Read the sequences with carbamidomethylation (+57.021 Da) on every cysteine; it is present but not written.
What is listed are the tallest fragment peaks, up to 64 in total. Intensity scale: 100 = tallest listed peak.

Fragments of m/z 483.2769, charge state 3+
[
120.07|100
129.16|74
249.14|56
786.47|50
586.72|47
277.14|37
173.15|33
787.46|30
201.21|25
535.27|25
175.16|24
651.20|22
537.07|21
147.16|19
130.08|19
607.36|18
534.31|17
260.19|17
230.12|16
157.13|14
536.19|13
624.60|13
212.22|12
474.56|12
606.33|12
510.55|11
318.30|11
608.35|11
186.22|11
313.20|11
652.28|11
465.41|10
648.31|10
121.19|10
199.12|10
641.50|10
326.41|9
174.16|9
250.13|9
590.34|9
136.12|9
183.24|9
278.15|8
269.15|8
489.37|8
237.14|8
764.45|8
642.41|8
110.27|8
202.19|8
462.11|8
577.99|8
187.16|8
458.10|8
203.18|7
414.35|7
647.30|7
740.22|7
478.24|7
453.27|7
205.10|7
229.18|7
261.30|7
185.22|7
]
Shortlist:
1. FEVGTKPVTQTLK, 99%
Mods: none | Elemental formula: C66H110N16O20 | Theoretical neutral mass: 1446.8082 Da | Bond coverage: 8 of 12 | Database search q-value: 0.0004 | Observed mass: 1446.809 Da | Order taken from the database: F1-E2, G4-T5, P7-V8, Q10-T11
Fragment matches: Imm-F 120.07 | y1-H2O 129.16 | y1 147.16 | a2 249.14 | y2 260.19 | b2 277.14 | y8²⁺ 458.10 | y4 489.37 | b5 534.31 | b10-H2O²⁺ 535.27 | y10²⁺ 537.07 | y11²⁺ 586.72 | y5 590.34 | y12²⁺ or b12²⁺ 651.20 | y7 786.47 | y7 M+1 787.46

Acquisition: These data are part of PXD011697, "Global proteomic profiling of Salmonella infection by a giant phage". Material from Salmonella phage SPN3US was analysed. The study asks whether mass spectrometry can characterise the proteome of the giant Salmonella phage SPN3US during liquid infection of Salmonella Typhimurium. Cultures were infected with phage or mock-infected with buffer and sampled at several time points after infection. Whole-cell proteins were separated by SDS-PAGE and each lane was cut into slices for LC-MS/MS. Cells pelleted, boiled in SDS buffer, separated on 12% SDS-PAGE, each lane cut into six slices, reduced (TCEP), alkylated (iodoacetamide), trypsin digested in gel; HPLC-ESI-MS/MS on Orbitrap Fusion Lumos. Proteolytic enzyme: trypsin. Mass spectrometer used: Orbitrap Fusion Lumos. The fragment scans are low resolution (about ±0.5 m/z).